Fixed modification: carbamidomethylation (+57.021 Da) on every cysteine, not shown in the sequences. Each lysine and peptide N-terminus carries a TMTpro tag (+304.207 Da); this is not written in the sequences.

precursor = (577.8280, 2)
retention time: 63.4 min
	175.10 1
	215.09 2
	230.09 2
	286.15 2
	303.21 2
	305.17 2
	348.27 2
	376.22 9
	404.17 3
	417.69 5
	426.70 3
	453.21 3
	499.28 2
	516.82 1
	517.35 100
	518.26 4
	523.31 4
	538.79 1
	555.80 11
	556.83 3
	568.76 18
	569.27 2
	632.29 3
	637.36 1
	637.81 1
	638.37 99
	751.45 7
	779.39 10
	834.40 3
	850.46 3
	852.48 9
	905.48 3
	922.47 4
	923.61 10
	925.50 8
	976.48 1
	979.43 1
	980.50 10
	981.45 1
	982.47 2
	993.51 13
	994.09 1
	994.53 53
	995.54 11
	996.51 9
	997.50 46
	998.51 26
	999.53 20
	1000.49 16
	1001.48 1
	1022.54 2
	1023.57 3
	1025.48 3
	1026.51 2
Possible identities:
1. AFDLTAGR (prob. 99%)
Elemental formula: C45[13C]7H84N12[15N]2O15
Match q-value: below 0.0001
Protein: Secreted protein (KY5_0504c, A0A291Q1Q1)
Residues: 97-104
Residues the ladder does not order: none
Fragment ions:
* 175.10 = y(1)+
* 286.15 = y(3)-NH3+
* 303.21 = y(3)+
* 348.27 = a(1)+
* 376.22 = b(1)+
* 404.17 = y(4)+
* 517.35 = y(5)+
* 518.26 = y(5)+ M+1
* 523.31 = b(2)+
* 568.76 = parent-H2O++
* 632.29 = y(6)+
* 638.37 = b(3)+
* 751.45 = b(4)+
* 779.39 = y(7)+
* 834.40 = b(5)-H2O+
* 852.48 = b(5)+
* 905.48 = b(6)-H2O+
* 923.61 = b(6)+
* 980.50 = b(7)+
* 981.45 = b(7)+ M+1

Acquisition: The biological source of the sample is Streptomyces formicae. Experimental condition: material: whole-cell biomass; medium: SFM agar; time: 5 days growth. Proteins were cut into peptides with trypsin. Measured on Orbitrap Eclipse (CID). Fragment m/z values are accurate only to about 0.5.